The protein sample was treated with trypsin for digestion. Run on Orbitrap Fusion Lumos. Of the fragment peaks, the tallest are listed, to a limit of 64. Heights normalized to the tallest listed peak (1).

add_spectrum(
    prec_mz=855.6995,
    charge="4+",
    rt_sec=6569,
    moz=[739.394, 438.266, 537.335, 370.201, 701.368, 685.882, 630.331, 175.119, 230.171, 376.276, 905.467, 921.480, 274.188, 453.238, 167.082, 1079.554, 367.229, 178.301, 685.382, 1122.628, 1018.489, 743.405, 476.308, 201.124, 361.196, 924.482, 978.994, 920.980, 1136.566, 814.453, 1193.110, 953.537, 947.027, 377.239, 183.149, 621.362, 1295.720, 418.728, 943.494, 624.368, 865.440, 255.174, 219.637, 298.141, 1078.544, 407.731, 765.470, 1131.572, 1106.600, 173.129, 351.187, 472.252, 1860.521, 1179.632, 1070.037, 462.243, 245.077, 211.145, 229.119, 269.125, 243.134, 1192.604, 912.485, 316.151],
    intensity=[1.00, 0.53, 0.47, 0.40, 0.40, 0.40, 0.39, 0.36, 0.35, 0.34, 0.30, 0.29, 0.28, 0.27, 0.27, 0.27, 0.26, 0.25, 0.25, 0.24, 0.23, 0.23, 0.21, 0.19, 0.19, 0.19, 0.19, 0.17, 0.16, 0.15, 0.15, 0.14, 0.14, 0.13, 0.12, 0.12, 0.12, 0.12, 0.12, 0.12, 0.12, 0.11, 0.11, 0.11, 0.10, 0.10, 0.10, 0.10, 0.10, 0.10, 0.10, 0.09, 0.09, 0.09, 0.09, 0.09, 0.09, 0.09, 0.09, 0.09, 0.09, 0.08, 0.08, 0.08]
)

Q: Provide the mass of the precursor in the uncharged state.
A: Taking the proton mass 1.00728 off the m/z and then multiplying by 4 gives 3418.769 Da.

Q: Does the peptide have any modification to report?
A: Yes. Modification list: a TMT 6/10/11-plex tag on the N-terminus.

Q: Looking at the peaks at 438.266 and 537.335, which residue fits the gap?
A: Spacing 99.069 -> valine (V), residue mass 99.068.

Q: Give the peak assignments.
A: y1 at 175.119; y5 at 630.331; y11(2+) at 685.382; y15(2+) at 920.980; y18(2+) at 1078.544; y20(2+) at 1192.604; b1 at 367.229; b2 at 438.266; b2(2+) at 219.637; b3 at 537.335; b4 at 624.368; b5 at 739.394; b5(2+) at 370.201; b6(2+) at 418.728; b7(2+) at 462.243; y18-17(2+) at 1070.037; b5-18(2+) at 361.196; b7-18 at 905.467; b7-18(2+) at 453.238; internal SI-28 at 173.129; internal SI at 201.124; internal LD at 229.119; internal ED at 245.077; internal LDS-18 at 298.141; internal LDS at 316.151; cleaved tag at 230.171; y11(2+) isotope at 685.882; y15(2+) isotope at 921.480; y20(2+) isotope at 1193.110

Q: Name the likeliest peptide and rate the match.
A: (+229.16)-HAVSDPSILDSLDLNEDEREVLINNINR
Est. probability: 99%

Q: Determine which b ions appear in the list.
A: b1, b2, b3, b4, b5, b6 and b7.